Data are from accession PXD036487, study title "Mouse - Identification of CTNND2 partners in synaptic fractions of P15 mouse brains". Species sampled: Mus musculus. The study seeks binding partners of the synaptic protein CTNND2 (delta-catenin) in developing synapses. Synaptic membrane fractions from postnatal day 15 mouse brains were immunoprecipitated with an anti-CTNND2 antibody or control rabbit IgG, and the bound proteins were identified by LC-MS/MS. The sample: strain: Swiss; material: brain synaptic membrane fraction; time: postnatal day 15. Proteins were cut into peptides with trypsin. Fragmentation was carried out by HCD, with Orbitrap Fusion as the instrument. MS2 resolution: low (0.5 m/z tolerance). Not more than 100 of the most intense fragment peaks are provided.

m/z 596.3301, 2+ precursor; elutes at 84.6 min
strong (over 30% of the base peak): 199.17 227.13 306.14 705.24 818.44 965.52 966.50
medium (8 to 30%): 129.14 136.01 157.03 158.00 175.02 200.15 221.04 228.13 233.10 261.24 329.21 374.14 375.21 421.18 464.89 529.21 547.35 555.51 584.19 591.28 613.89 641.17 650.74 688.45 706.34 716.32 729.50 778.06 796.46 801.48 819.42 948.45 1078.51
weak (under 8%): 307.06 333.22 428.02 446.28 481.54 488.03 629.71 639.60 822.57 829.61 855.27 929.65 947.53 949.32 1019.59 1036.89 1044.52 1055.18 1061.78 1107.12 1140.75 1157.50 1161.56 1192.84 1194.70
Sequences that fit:
* ILFLNGLDMR (confidence 0.99)
PTMs: none | Chemical formula: C54H90N14O14S | Mass error: -2.1 ppm | Protein's organism: Mus musculus | Precursor neutral mass: 1190.646 Da
Matched peaks: 199.17 a2; 965.52 y8; 227.13 b2; 705.24 y6; 818.44 y7; 306.14 y2; 966.50 y8 isotope; 374.14 b3; 706.34 y6 isotope; 591.28 y5; 157.03 y1-H2O; 1078.51 y9; 175.02 y1; 819.42 y7 isotope; 948.45 y8-NH3; 421.18 y3; 584.19 b5-NH3; 949.32 y8-NH3 isotope; 947.53 y8-H2O